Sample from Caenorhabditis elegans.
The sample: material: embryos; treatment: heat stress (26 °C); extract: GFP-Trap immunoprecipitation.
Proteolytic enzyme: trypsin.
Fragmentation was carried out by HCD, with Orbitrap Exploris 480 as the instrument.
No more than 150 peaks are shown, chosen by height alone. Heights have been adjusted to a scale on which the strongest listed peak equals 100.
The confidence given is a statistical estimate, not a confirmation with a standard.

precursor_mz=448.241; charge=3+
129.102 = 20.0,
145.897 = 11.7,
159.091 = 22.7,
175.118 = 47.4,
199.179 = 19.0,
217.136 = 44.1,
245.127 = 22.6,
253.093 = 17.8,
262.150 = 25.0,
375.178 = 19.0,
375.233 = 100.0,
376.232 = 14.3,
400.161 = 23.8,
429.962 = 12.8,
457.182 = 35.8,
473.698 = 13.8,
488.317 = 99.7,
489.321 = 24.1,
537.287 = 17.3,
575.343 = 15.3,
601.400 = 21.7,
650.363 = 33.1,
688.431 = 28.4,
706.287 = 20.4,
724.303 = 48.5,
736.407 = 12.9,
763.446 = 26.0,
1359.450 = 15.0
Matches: {"DHFGPTSLLLSR": "confident, 99%"}
Mods: none
Molecular formula: C60H95N17O18
Calculated monoisotopic mass: 1341.7041 Da
Share of listed intensity explained: 61%
Cleavages seen: 9 of 11
Source protein: Large subunit GTPase 1 homolog (C53H9.2, O01826)
Taxon: Caenorhabditis elegans
Residues the ladder does not order: D1-H2, P5-T6
Identified fragments: 375.233 [y3]; 488.317 [y4]; 724.303 [b7-H2O]; 175.118 [y1]; 457.182 [b4]; 688.431 [y6]; 262.150 [y2]; 489.321 [y4 isotope]; 400.161 [b3]; 245.127 [y2-NH3]; 601.400 [y5]; 253.093 [b2]